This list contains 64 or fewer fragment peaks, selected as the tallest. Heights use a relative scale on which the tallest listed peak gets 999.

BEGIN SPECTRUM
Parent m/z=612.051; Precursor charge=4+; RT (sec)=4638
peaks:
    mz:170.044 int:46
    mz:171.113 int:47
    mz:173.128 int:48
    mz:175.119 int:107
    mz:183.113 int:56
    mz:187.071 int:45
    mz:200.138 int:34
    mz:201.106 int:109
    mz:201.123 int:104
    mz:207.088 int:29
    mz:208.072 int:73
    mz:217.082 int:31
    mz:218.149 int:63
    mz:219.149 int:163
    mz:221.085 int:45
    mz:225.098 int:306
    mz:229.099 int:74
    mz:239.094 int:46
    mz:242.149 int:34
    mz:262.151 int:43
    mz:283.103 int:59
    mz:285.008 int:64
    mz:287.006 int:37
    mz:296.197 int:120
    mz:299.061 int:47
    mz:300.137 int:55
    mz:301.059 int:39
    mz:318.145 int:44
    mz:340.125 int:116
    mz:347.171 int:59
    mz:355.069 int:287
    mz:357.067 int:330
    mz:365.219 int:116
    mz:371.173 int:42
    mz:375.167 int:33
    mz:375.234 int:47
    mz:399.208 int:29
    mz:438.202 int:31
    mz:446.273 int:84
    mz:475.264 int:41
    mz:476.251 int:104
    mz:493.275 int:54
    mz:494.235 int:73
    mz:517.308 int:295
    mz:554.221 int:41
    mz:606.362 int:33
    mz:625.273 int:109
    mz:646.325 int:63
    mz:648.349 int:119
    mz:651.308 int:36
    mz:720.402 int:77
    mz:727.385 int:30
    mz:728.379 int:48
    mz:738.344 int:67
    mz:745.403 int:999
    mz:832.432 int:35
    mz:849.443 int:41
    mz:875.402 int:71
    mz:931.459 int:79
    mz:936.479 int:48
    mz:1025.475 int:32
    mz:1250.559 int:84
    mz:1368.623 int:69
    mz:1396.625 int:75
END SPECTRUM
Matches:
#1 SHDVDAIHPGYGFLSENIQFAK, probability 99%
Monoisotopic mass: 2444.1761 Da
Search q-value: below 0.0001
Source protein: Pyruvate carboxylase (pyc, A0A0B6AIT7)
Organism: Priestia megaterium
Annotation: {"y3++": 183.11, "y2-H2O": 200.14, "y2-NH3": 201.12, "b2-H2O": 207.09, "y2": 218.15, "b2": 225.10, "internal PGY": 318.15, "b3": 340.13, "internal QFA": 347.17, "y3": 365.22, "internal PGYG": 375.17, "b8++": 438.20, "y4-H2O": 475.26, "y4-NH3": 476.25, "y4": 493.28, "b5": 554.22, "y5": 606.36, "y6": 720.40, "b7": 738.34, "y7": 849.44, "b8": 875.40, "y8": 936.48, "a13": 1368.62, "b13": 1396.63}
Likely also present: VTILCTGSQGEPMAALSR, 3+, precursor 611.98. Ions: y1 175.12, y2 262.15, y3 375.23, y4 446.27, y5 517.31, y6 648.35, y7 745.40, y9 931.46

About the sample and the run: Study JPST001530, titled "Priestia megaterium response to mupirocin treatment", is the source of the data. This one is from Priestia megaterium NBRC 15308 = ATCC 14581. Conditions of this sample: strain: NBRC 15308 (ATCC 14581). Protease for the digest: trypsin. Instrument = Q Exactive.